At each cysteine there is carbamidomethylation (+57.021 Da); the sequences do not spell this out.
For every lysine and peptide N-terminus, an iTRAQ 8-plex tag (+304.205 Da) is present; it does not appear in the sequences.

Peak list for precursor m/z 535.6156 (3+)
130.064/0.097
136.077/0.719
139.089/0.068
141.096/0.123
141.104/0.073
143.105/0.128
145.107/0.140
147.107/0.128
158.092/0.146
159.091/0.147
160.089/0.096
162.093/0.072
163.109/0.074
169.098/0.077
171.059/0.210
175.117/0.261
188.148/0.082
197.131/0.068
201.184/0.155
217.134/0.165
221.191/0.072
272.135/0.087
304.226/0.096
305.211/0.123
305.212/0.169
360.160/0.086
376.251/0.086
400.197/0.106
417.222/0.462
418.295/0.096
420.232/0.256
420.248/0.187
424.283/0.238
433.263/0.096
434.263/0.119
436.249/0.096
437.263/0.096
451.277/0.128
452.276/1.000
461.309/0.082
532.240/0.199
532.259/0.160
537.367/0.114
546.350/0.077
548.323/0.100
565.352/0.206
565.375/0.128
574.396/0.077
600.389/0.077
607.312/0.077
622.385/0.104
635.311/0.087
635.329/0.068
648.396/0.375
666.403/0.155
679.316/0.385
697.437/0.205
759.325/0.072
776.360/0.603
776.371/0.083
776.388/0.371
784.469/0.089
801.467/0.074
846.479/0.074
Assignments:
- y1, 175.117
- y3, 417.222
- y4, 532.240
- y5, 679.316
- y6, 776.371
- b1, 452.276
- b2, 565.375
- b3, 666.403
- y1-NH3, 158.092
- y2-NH3, 272.135
- y3-NH3, 400.197
- b3-H2O, 648.396
- a1, 424.283
- a2, 537.367
- Imm-Y, 136.077
- whole tag, 305.212
ID: FITYPFDQNR
Assignment confidence: confident, 99%
Modified residues: only the fixed ones; Precursor error: -3.2 ppm; Bond coverage: 8 of 9; Source protein: RNA polymerase II-associated factor 1 homolog (Paf1, Q8K2T8); Position in protein: 48-57

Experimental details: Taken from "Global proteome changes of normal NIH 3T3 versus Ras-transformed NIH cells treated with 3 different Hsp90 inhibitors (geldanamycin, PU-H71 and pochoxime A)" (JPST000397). The sample is from Mus musculus. Cell pellets after 24 h inhibitor or DMSO treatment; tryptic digestion, iTRAQ 8-plex labelling, peptide fractionation, LC-MS/MS on TripleTOF 5600, quantification with ProteinPilot. Conditions of this sample: material: cultured fibroblast cells; time: 24 h treatment; medium: DMEM with 10% fetal bovine serum; mixed in run: normal NIH-3T3 and Ras-transformed NIH-3T3 cells treated with vehicle (DMSO), geldanamycin, PU-H71 or pochoxime A. Digestion was done with trypsin. Instrument for these spectra: TripleTOF 5600.